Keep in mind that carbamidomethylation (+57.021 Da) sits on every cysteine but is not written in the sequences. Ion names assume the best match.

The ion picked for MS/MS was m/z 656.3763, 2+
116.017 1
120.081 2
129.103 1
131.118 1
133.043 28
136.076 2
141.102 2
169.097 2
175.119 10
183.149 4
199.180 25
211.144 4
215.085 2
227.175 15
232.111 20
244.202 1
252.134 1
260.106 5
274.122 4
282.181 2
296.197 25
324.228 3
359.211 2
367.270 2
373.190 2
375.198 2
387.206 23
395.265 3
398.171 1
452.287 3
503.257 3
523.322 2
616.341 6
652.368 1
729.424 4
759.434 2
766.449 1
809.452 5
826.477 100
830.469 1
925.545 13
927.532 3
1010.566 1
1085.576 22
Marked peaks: 175.119: y1 | 375.198: y3 | 503.257: y4 | 616.341: y5 | 729.424: y6 | 826.477: y7 | 925.545: y8 | 1085.576: y9 | 227.175: b2 | 387.206: b3 | 809.452: y7-NH3 | 199.180: a2 | 359.211: a3 | 183.149: internal PL-CO | 211.144: internal PL | 232.111: internal CV-CO | 260.106: internal CV | 274.122: internal LC | 324.228: internal PLL | 373.190: internal LCV | 452.287: internal PLLQ | 523.322: internal PLLQA | 652.368: internal PLLQAE | 133.043: imm C(cam)
Possible peptides:
1. LLCVPLLQAER (prob. 99%)
PTMs: only the fixed ones | Monoisotopic mass: 1310.7380 Da | Error: +0.0 ppm | Share of listed intensity explained: 84% | Bond coverage: 8 of 10 | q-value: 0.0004 | Measured neutral mass: 1310.738 Da

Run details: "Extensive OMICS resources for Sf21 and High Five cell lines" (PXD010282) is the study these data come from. Species listed for the study: Spodoptera frugiperda and Trichoplusia ni. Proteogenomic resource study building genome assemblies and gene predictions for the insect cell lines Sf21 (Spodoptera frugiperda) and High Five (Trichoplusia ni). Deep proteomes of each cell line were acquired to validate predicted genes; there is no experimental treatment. Conditions of this sample: strain: Sf21; material: cells; extract: tryptic peptides, high pH reversed-phase prefractionated; method: MaxQuant Andromeda peak list, HCD FTMS. The proteins underwent trypsin digestion. Multiply charged fragments may be listed at their singly charged m/z, since the data were charge-deconvoluted.